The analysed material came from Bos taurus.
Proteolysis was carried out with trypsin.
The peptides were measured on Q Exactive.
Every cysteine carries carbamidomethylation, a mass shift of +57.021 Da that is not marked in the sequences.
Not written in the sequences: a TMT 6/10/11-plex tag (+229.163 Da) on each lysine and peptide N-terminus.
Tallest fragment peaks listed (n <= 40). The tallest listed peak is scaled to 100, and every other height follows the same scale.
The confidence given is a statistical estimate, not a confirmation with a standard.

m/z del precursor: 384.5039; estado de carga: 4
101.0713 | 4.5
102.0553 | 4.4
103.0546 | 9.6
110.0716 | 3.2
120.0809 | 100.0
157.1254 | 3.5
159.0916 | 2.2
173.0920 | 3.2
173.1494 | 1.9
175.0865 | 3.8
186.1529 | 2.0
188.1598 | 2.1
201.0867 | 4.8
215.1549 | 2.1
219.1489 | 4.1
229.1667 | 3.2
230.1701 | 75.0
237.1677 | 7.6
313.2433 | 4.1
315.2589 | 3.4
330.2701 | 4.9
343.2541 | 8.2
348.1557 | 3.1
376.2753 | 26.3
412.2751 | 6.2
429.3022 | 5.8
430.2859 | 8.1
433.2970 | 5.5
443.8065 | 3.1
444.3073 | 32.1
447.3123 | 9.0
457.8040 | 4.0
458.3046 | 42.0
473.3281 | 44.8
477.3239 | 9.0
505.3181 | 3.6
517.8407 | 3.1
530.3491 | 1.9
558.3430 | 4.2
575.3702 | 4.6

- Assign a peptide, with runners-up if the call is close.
  LSQKFPK
Reliability: 99%

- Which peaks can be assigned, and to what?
  immonium F (120.0809) | whole tag (230.1701) | y2 (473.3281) | b4++ (458.3046) | y1 (376.2753) | b1 (343.2541) | b2 (430.2859) | y2++ (237.1677) | b2-H2O (412.2751) | immonium Q (101.0713) | b3 (558.3430) | a1 (315.2589) | a3 (530.3491)

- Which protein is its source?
  Afamin (AFM, G3MYZ3), residues 243 to 249 (other genes whose proteins hold it: 1).

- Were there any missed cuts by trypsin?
  Yes: after K4 (1 in all).

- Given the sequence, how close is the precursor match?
  Theoretical m/z 384.5036; mass error +0.9 ppm.